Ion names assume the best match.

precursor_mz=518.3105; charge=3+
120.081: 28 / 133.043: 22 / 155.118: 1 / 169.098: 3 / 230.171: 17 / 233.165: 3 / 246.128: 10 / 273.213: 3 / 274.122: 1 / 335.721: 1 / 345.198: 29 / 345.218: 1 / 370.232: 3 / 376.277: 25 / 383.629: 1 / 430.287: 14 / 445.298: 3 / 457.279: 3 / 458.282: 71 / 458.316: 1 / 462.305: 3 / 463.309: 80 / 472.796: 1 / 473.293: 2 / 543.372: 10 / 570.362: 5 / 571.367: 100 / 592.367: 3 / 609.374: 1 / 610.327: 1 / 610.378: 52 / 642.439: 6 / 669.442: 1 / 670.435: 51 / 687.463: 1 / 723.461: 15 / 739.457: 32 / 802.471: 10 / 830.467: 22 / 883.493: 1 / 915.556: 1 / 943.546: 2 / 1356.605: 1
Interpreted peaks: y1 +K(+229.16) at 376.277; y2 +S at 463.309; y3 +F at 610.378; y4 +L at 723.461; y5 +C(+57.02) at 883.493; b1 +(+229.16)-D at 345.198; b2 +L at 458.282; b3 +I at 571.367; b4 +V at 670.435; b5 +C(+57.02) at 830.467; b6 +L at 943.546; y2-H2O at 445.298; y3-H2O at 592.367; a2 at 430.287; a3 at 543.372; a4 at 642.439; a5 at 802.471; a6 at 915.556; internal-C(+57.02)L-CO at 246.128; internal-C(+57.02)L at 274.122; F immonium at 120.081; C(cam) immonium at 133.043; cleaved tag at 230.171
Candidates, best first: {"(+229.16)-DLIVC(+57.02)LFSK(+229.16)": "high, 99%"}
PTMs: a TMT 6/10/11-plex tag on the N-terminus, carbamidomethylation on C5 and a TMT 6/10/11-plex tag on K9 | Precursor mass error: -0.2 ppm | Matched intensity: 89% | Bonds covered: 8 of 8 | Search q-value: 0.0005 | Protein's organism: Homo sapiens

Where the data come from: The origin of the sample is Homo sapiens. Conditions of this sample: material: lung tissue; clinical group: never-smoker lung adenocarcinoma without EGFR or ALK alteration; extract: tryptic peptides, high-pH reversed-phase fraction, global proteome; fraction: 7. The protein sample was treated with trypsin for digestion. MS/MS on Q Exactive, fragmentation by HCD.